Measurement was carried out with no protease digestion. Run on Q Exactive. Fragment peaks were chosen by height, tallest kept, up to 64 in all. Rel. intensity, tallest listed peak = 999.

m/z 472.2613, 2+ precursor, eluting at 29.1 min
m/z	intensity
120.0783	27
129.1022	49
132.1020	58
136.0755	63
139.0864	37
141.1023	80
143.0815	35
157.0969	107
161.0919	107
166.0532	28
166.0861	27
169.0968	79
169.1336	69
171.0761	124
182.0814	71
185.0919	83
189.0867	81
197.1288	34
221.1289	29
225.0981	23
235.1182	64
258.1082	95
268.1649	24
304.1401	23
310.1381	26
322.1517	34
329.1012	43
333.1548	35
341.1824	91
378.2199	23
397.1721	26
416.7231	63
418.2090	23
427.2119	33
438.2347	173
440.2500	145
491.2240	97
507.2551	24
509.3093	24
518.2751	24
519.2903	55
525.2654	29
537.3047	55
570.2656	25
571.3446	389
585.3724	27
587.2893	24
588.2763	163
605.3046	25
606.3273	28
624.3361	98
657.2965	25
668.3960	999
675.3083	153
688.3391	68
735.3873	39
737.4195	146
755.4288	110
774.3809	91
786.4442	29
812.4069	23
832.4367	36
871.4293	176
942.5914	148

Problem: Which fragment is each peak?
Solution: y1 +L 132.1020, y5 571.3446, y6 +P 668.3960, y7 +S 755.4288, y7++ 378.2199, b2 +TS 189.0867, b8 812.4069, y7-H2O 737.4195, b2-H2O 171.0761, b3-H2O 258.1082, a2 161.0919, SP-CO internal 157.0969, SP internal 185.0919, PPD internal 310.1381, PDK internal 341.1824, SPPD internal 397.1721, PPDK internal 438.2347, PDKV internal 440.2500, PPDKV internal 537.3047

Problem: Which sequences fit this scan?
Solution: TSSPPDKVL
P(correct): 99%

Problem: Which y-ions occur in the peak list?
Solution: y1, y5, y6 and y7.